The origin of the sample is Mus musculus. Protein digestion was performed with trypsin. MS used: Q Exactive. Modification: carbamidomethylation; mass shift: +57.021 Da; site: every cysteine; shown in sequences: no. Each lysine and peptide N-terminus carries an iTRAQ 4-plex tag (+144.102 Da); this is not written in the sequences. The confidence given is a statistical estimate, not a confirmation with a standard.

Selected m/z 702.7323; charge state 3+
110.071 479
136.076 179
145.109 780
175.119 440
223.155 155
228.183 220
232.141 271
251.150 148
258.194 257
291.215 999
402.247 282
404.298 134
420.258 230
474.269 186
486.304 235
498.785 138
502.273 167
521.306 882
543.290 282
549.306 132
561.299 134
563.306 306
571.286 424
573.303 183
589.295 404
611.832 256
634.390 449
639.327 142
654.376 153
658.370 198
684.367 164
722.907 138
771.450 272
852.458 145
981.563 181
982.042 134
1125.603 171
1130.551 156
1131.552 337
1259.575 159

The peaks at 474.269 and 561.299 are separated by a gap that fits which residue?
Spacing 87.030 -> serine (S), residue mass 87.032.

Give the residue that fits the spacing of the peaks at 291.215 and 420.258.
The peaks are 129.043 apart, matching glutamate (E) with residue mass 129.043.

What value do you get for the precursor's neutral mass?
The value is 2105.175 Da, the product of (m/z − 1.00728) and 3.

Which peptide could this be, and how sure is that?
  SLESYKEPLHITEK, 99%

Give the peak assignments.
110.071: H immonium, 136.076: Y immonium, 145.109: cleaved tag, 223.155: internal LH-CO, 232.141: b1, 251.150: internal LH, 291.215: y1, 402.247: y2-H2O, 420.258: y2, 474.269: b3, 498.785: b6++, 521.306: y3, 543.290: b4-H2O, 561.299: b4, 563.306: b7++, 611.832: b8++, 634.390: y4, 771.450: y5, 1125.603: b7

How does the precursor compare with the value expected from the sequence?
+0.8 ppm, based on a calculated m/z of 702.7317.

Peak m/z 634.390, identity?
That's y4 at m/z 634.390, in other words the last 4 residues (ITEK), charge 1+.

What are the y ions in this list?
y1, y2, y3, y4 and y5.

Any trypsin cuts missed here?
1, C-terminal to K6.